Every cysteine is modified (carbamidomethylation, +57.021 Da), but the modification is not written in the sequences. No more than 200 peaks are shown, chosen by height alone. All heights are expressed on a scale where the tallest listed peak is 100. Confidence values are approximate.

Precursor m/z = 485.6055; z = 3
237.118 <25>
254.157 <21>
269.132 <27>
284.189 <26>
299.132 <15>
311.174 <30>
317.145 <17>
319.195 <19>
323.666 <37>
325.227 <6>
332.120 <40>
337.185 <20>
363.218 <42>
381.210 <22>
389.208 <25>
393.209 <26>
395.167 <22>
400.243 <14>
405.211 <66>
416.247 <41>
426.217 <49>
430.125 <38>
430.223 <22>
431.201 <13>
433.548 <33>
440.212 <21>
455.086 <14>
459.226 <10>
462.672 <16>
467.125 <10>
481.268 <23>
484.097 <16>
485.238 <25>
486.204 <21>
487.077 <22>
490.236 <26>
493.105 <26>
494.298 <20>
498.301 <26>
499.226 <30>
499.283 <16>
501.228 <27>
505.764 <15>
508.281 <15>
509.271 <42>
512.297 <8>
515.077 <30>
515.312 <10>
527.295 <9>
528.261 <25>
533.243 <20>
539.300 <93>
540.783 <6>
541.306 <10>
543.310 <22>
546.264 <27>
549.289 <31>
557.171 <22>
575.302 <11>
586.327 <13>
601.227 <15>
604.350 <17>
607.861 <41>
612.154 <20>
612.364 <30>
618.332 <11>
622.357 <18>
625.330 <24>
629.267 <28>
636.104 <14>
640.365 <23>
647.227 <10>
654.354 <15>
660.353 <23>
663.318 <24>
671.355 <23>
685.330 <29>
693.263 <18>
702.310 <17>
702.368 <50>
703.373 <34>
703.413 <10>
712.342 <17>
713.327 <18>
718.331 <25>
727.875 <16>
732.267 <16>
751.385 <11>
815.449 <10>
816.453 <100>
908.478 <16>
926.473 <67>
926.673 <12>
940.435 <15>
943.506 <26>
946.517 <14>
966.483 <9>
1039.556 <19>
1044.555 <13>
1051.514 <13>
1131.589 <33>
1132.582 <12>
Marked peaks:
426.217: y3
539.300: y4
702.368: y5
815.449: y6
943.506: y7
1044.555: y8
1131.589: y9
671.355: y11++
512.297: b5
640.365: b6
685.330: y5-NH3
926.473: y7-NH3
494.298: b5-H2O
622.357: b6-H2O
703.373: y5 isotope
Proposed peptides:
* IPLSTQLYIHNR: 99%
Calculated mass: 1453.8041 Da
Precursor mass error: -6.5 ppm
Explained intensity: 21%
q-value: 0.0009
Order not shown by the fragments: P2-L3, H10-R12

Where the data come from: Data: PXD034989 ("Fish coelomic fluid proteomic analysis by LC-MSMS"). Proteolytic enzyme: trypsin. MS used: timsTOF Pro.